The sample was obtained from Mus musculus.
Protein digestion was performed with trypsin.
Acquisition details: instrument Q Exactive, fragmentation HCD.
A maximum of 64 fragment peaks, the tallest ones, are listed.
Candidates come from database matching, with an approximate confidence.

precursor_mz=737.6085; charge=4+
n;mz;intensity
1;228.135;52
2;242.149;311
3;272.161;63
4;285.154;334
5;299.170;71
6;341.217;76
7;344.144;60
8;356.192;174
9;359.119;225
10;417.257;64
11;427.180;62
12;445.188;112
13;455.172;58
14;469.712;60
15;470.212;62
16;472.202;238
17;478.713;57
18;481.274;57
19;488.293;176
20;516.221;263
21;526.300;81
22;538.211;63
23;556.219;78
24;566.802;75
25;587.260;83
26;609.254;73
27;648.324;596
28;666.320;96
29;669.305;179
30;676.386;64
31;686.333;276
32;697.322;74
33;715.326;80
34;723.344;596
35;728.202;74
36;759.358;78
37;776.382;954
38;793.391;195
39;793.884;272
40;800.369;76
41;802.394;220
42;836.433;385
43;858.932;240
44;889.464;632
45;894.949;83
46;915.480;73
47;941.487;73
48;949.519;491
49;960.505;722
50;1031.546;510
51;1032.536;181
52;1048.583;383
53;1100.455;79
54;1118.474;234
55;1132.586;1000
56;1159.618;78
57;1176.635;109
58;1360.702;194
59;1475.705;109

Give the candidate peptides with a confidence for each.
AVNAC(+57.02)GINC(+57.02)SALLQDDITAAIQC(+57.02)AK(+114.04)R (high, 99%)

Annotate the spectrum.
228.135,IN internal
242.149,LQ internal
272.161,SAL internal
285.154,b3
344.144,DDI internal
356.192,b4
359.119,QDD internal
417.257,y2
445.188,VNAC(+57.02) internal
472.202,LQDD internal
488.293,y3
516.221,b5
556.219,b6-NH3
566.802,y9++
648.324,y4
669.305,b7-NH3
686.333,b7
759.358,y5-NH3
776.382,y5
793.391,y13-H2O++
793.884,y13-NH3++
800.369,b8
802.394,y13++
858.932,y14++
889.464,y6
915.480,y15++
960.505,y7
1031.546,y8
1100.455,b11-H2O
1118.474,b11
1132.586,y9
1360.702,y11
1475.705,y12
Another precursor seems to contribute: GQIQVILGPMFSGK, charge 2, m/z 737.91; its peaks: b3 299.170, b5 526.300, y7 723.344, y8 836.433, y9 949.519, y10 1048.583